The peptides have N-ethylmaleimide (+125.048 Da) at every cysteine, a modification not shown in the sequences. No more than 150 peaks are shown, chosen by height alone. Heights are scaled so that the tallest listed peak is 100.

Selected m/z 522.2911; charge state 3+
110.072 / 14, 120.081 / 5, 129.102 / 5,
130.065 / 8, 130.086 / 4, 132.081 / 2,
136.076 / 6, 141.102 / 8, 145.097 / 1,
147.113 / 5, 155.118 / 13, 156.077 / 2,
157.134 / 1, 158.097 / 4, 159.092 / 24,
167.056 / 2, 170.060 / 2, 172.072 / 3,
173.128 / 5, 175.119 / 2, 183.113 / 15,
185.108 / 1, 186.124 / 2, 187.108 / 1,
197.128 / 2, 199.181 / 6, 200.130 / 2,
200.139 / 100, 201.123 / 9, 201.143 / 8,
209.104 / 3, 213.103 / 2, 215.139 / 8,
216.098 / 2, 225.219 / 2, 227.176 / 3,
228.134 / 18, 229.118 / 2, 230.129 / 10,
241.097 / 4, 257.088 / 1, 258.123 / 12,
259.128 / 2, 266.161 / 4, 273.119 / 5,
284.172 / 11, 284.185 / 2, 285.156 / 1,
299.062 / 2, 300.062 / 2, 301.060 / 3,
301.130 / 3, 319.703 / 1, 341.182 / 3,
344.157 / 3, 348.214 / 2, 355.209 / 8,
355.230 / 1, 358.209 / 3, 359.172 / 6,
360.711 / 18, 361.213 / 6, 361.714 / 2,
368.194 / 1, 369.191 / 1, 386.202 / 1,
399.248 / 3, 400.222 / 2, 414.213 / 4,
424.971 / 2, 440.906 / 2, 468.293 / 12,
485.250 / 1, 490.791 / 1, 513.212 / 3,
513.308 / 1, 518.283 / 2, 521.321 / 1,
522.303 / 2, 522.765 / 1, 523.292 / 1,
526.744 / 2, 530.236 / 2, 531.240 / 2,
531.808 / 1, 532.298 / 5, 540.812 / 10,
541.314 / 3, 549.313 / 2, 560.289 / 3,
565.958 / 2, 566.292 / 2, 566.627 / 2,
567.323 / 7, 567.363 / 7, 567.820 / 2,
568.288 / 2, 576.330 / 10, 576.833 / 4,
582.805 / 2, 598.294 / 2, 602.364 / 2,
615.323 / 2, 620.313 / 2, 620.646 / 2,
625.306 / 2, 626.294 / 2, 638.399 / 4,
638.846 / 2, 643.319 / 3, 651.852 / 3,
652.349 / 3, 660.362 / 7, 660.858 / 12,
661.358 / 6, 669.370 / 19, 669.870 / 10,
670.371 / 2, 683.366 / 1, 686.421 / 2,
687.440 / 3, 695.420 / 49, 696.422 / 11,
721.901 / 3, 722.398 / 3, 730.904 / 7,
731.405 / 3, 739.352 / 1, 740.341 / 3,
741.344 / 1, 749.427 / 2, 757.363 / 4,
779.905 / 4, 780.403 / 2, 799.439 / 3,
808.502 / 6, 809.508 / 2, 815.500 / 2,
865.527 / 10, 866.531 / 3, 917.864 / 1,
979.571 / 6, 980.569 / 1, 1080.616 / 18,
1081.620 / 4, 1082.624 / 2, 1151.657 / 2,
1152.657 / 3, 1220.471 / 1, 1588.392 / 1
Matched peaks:
| m/z | ion |
|---|---|
| 110.072 | imm H |
| 129.102 | y1-H2O+ |
| 130.086 | y1-NH3+ |
| 147.113 | y1+ |
| 159.092 | imm W |
| 172.072 | int(NG) |
| 200.139 | a2+ |
| 201.143 | a2+ 13C |
| 209.104 | int(AH) |
| 216.098 | int(TN) |
| 228.134 | b2+ |
| 230.129 | int(WA-CO) |
| 258.123 | int(WA) |
| 259.128 | int(WA) 13C |
| 266.161 | y2-H2O+ |
| 273.119 | int(TNG) |
| 284.172 | y2+ |
| 284.185 | y5++ |
| 285.156 | int(NGI) |
| 319.703 | y6++ |
| 344.157 | int(ATNG) |
| 348.214 | y7++ |
| 355.209 | y3+ |
| 359.172 | int(WAT) |
| 386.202 | int(TNGI) |
| 414.213 | b3+ |
| 468.293 | y4+ |
| 485.250 | b4+ |
| 531.808 | y11-H2O++ |
| 532.298 | y11-NH3++ |
| 540.812 | y11++ |
| 541.314 | y11++ 13C |
| 567.323 | y12-H2O++ |
| 567.363 | y5+ |
| 567.820 | y12-H2O++ 13C |
| 568.288 | b5-H2O+ |
| 576.330 | y12++ |
| 576.833 | y12++ 13C |
| 638.399 | y6+ |
| 660.362 | y13-H2O++ |
| 660.858 | y13-NH3++ |
| 661.358 | y13-NH3++ 13C |
| 669.370 | y13++ |
| 669.870 | y13++ 13C |
| 670.371 | y13++ 13C2 |
| 695.420 | y7+ |
| 696.422 | y7+ 13C |
| 739.352 | b7-H2O+ |
| 740.341 | b7-NH3+ |
| 741.344 | b7-NH3+ 13C |
| 757.363 | b7+ |
| 808.502 | y8+ |
| 809.508 | y8+ 13C |
| 865.527 | y9+ |
| 866.531 | y9+ 13C |
| 979.571 | y10+ |
| 980.569 | y10+ 13C |
| 1080.616 | y11+ |
| 1081.620 | y11+ 13C |
| 1082.624 | y11+ 13C2 |
| 1151.657 | y12+ |
Ranking:
- NIWATNGIGAVLAHK - 99%
Mods: none | Precursor mass error: -0.4 ppm | Matched intensity: 65% | Cleavages seen: 13 of 14 | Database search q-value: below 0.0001 | Neutral mass: 1563.851 Da

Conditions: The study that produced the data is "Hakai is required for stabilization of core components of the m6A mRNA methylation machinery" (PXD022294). Sample origin: Drosophila melanogaster. Experimental condition: strain: S2R+; material: cells; genotype: control knockdown (lacZ dsRNA). Protein cleavage by trypsin. The instrument in this experiment was Q Exactive Plus; ions were fragmented by HCD.